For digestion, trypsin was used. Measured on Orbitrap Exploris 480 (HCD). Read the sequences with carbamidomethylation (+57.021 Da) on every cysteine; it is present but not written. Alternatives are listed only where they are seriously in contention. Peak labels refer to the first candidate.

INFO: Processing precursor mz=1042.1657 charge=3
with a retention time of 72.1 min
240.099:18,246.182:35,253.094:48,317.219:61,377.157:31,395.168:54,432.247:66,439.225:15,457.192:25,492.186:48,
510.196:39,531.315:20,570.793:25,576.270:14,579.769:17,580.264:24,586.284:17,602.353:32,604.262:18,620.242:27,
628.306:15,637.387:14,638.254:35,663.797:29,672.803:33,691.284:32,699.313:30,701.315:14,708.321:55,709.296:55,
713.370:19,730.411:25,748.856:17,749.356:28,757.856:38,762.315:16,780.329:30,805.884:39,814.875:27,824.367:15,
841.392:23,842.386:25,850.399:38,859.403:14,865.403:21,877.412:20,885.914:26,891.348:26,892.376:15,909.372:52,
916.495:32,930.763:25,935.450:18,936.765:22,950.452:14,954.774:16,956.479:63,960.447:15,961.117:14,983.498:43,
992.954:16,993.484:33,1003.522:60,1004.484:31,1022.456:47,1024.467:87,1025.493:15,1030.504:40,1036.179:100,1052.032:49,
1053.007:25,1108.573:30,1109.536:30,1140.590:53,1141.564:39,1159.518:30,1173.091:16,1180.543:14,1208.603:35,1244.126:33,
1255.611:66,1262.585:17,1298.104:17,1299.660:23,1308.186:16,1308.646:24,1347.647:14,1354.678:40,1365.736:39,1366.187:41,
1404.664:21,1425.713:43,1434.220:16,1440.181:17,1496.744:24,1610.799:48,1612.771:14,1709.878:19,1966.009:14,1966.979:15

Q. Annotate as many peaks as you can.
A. y(2) at 246.182 | y(3) at 317.219 | y(4) at 432.247 | y(5) at 531.315 | y(6) at 602.353 | y(7) at 730.411 | y(8) at 916.495 | y(9) at 1003.522 | y(10) at 1140.590 | y(10)++ at 570.793 | y(11) at 1255.611 | y(11)++ at 628.306 | y(12) at 1354.678 | y(13) at 1425.713 | y(13)++ at 713.370 | y(14) at 1496.744 | y(15) at 1610.799 | y(16) at 1709.878 | y(19) at 1966.009 | y(19)++ at 983.498 | y(20)++ at 1052.032 | y(21)++ at 1108.573 | y(22)++ at 1173.091 | y(23)++ at 1208.603 | y(24)++ at 1244.126 | b(3) at 395.168 | b(4) at 510.196 | b(5) at 638.254 | b(6) at 709.296 | b(7) at 780.329 | b(8) at 909.372 | b(9) at 1022.456 | b(10) at 1159.518 | b(10)++ at 580.264 | b(12)++ at 672.803 | b(13)++ at 708.321 | b(14)++ at 757.856 | b(15)++ at 814.875 | b(16)++ at 850.399 | b(17)++ at 885.914 | b(18)++ at 935.450 | b(19)++ at 992.954 | b(27)++ at 1440.181 | b(2)-H2O at 240.099 | b(3)-H2O at 377.157 | b(4)-H2O at 492.186 | b(5)-H2O at 620.242 | b(6)-H2O at 691.284 | b(7)-H2O at 762.315 | b(12)-H2O++ at 663.797 | b(13)-H2O++ at 699.313 | b(14)-H2O++ at 748.856 | b(16)-H2O++ at 841.392 | b(17)-NH3++ at 877.412 | precursor-H2O+++ at 1036.179 | HD internal at 253.094 | b(14)-H2O++ isotope at 749.356

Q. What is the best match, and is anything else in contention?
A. {"EQHDQAAEIHGQAVNAAVDHSWQAVDAVK": "99%"}

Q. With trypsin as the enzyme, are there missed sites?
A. It has none.

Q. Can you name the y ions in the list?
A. y2, y3, y4, y5, y6, y7, y8, y9, y10, y11, y12, y13, y14, y15, y16, y19, y20, y21, y22, y23 and y24.

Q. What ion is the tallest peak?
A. The peak at m/z 1036.179 belongs to precursor-H2O+++, i.e. the whole peptide after loss of water.